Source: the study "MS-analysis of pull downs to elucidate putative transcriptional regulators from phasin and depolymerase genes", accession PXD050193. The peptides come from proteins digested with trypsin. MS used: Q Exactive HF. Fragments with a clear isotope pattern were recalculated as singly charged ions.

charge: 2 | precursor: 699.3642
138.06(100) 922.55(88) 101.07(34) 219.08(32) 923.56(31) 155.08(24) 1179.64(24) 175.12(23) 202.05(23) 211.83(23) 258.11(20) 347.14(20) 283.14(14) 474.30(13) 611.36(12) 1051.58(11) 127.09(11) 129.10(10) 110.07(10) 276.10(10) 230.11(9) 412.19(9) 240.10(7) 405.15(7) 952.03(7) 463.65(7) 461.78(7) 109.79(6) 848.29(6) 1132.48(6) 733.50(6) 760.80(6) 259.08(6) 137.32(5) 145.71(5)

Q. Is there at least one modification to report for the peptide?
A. Yes. Reportable: oxidation on M2.

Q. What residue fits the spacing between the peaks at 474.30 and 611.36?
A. Between the peaks lies a gap of 137.06, matching histidine (H), for which the residue mass is 137.06.

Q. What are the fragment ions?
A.
ion	m/z
imm Q	101.07
imm H	110.07
b(2)-CH4SO	155.08
y(1)	175.12
b(2)	219.08
b(3)-CH4SO	283.14
b(3)	347.14
b(4)-CH4SO	412.19
y(8)(2+)	461.78
y(4)	474.30
y(5)	611.36
y(8)	922.55
y(9)	1051.58
y(10)	1179.64

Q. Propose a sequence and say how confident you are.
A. {"AM(ox)QEPTLHSVIR": 0.99}

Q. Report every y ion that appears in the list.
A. y1, y4, y5, y8, y9 and y10.

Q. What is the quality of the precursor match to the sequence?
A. The computed m/z is 699.3639; the error is therefore +0.4 ppm.